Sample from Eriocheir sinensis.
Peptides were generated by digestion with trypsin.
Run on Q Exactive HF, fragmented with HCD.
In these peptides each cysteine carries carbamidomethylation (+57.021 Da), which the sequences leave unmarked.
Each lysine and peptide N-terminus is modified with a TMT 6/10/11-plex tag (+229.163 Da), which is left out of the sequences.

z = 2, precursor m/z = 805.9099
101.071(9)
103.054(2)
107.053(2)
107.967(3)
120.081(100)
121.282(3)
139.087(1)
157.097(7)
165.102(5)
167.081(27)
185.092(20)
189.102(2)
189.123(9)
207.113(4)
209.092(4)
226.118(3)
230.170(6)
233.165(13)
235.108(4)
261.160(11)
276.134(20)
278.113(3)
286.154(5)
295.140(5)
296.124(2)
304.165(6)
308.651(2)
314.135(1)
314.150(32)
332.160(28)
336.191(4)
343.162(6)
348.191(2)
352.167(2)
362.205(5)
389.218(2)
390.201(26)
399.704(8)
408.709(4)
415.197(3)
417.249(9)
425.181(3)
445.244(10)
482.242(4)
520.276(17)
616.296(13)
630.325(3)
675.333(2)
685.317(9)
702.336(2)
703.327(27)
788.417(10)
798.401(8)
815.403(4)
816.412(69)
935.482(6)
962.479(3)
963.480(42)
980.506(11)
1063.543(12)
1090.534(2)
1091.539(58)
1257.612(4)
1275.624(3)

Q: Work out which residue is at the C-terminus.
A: Residue: glycine (G).

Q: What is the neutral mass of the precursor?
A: It is 1609.805 Da, since (m/z − 1.00728) × 2 gives that value.

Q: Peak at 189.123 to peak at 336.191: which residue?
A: The gap is 147.068, which matches phenylalanine (F), residue mass 147.068.

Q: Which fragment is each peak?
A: {"101.07": "imm(Q)", "120.08": "imm(F)", "157.10": "int(PS-CO)", "167.08": "int(PS-H2O)", "185.09": "int(PS)", "189.12": "y2", "207.11": "int(SF-CO)", "226.12": "int(QP)", "230.17": "intact tag", "233.17": "int(LF-CO)", "235.11": "int(SF)", "261.16": "int(LF)", "276.13": "int(FQ)", "296.12": "int(PES-H2O)", "314.14": "int(PES)", "314.15": "int(PSF-H2O)", "332.16": "int(PSF)", "336.19": "y3", "348.19": "int(SLF)", "362.21": "a1", "389.22": "int(LFQ)", "390.20": "b1", "445.24": "int(PSFL)", "520.28": "y5", "616.30": "b3", "630.33": "y6-H2O", "675.33": "a4", "685.32": "b4-H2O", "703.33": "b4", "788.42": "a5", "798.40": "b5-H2O", "816.41": "b5", "935.48": "a6", "963.48": "b6", "1063.54": "a7", "1091.54": "b7", "1257.61": "b9-H2O", "1275.62": "b9"}

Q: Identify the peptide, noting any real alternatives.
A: CPESLFQPSFLG
Confidence in the match: high, 99%

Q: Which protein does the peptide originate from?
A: Skeletal muscle actin 1 (ActSK1, A0A0B5J9E4), residues 258 to 269.

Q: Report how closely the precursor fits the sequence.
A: The theoretical m/z is 805.9079, which gives an error of +2.4 ppm.

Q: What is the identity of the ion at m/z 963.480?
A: Ion b6 is the peak at m/z 963.480: the first 6 residues (CPESLF), charge 1+.